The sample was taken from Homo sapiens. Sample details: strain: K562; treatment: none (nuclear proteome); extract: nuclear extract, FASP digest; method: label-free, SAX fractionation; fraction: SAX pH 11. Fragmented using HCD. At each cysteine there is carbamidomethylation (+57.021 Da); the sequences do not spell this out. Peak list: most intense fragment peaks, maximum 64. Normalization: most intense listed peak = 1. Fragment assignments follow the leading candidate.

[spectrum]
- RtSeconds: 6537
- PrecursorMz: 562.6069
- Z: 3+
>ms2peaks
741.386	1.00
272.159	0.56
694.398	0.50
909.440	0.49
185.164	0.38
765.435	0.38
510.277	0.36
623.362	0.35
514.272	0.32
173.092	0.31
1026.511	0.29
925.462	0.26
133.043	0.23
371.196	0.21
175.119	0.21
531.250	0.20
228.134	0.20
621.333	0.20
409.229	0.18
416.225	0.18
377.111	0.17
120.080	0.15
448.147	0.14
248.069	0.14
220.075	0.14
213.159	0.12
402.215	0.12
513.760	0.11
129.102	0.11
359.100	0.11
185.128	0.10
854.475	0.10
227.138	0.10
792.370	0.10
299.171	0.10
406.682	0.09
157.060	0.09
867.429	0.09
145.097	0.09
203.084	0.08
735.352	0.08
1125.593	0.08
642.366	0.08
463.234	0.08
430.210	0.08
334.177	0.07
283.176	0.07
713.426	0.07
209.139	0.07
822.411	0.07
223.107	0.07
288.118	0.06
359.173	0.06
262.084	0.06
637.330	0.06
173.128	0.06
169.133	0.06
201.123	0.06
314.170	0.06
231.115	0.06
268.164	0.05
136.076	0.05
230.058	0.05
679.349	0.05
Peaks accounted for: {"133.04": "a1", "175.12": "y1", "220.08": "a2", "230.06": "b2-H2O", "248.07": "b2", "288.12": "int. SEA", "314.17": "int. EAL", "359.10": "b3-H2O", "377.11": "b3", "409.23": "y3", "448.15": "b4", "463.23": "y8(2+)", "510.28": "y4", "513.76": "y9(2+)", "623.36": "y5", "694.40": "y6", "765.44": "y7", "925.46": "y8", "1026.51": "y9"}
ID: CSEALVTCAALTHPR (99%)
Calculated mass: 1684.8025 Da
Error: -2.2 ppm
Intensity explained: 36%